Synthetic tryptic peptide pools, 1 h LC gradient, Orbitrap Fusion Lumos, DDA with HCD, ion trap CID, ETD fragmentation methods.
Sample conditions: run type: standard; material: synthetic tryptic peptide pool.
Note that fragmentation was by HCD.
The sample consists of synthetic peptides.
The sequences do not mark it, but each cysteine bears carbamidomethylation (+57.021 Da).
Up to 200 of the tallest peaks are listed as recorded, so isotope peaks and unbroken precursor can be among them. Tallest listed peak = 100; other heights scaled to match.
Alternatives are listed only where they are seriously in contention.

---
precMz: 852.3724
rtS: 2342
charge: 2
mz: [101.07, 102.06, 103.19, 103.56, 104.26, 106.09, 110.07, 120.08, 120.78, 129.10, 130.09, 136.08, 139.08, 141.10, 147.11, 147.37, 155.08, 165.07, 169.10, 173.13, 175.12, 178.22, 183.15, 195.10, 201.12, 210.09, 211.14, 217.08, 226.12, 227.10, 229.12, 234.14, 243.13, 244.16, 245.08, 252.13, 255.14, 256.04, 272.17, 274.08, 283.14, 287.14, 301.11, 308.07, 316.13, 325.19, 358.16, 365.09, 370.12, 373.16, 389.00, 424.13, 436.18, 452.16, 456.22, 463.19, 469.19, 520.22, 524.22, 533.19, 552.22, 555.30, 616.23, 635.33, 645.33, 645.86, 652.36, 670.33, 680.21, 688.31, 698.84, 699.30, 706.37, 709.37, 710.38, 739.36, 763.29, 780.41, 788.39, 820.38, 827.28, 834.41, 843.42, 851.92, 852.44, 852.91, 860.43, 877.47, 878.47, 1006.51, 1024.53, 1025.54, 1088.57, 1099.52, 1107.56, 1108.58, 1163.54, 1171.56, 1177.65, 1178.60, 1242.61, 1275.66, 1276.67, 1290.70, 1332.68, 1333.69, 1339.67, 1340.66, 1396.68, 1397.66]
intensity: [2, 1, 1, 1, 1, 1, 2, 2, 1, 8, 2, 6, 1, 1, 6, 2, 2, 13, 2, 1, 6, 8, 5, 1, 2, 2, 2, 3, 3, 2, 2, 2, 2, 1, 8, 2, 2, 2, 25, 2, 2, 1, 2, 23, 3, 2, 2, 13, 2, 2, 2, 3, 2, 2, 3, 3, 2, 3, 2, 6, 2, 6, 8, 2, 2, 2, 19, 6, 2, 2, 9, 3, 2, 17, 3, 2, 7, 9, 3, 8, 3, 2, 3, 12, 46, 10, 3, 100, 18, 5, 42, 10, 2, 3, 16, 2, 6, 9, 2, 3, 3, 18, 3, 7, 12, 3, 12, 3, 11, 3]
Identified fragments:
175.12: y1+ +R
272.17: y2+ +P
555.30: y4+ +PW
652.36: y5+ +P
709.37: y6+ +G
780.41: y7+ +A
877.47: y8+ +P
1024.53: y9+ +F
1171.56: y10+ +M[+15.9949]
1242.61: y11+ +A
1339.67: y12+ +P
670.33: y12++
1396.68: y13+ +G
698.84: y13++
308.07: b2+ +M[+15.9949]C
365.09: b3+ +G
533.19: b5+ +PA
680.21: b6+ +M[+15.9949]
827.28: b7+ +F
255.14: y2-NH3+
635.33: y5-NH3+
860.43: y8-NH3+
1107.56: y10-CH4SO+
1178.60: y11-CH4SO+
1275.66: y12-CH4SO+
1332.68: y13-CH4SO+
469.19: b5-CH4SO+
616.23: b6-CH4SO+
763.29: b7-CH4SO+
820.38: precursor-CH4SO++
141.10: PA-CO internal
155.08: GP internal
169.10: PA internal
226.12: GPA internal
252.13: GPP internal
316.13: PAM[+15.9949] internal
373.16: GPAM[+15.9949] internal
463.19: PAM[+15.9949]F internal
120.08: immonium F
710.38: y6+ isotope
878.47: y8+ isotope
1025.54: y9+ isotope
1276.67: y12-CH4SO+ isotope
1333.69: y13-CH4SO+ isotope
1340.66: y12+ isotope
Proposed sequence: M[+15.9949]CGPAM[+15.9949]FPAGPPWPR (fairly high)
Cleavages seen: 12 of 14
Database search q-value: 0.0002
Observed mass: 1702.730 Da
Residues whose order the peaks leave open: M1-C2, P12-W13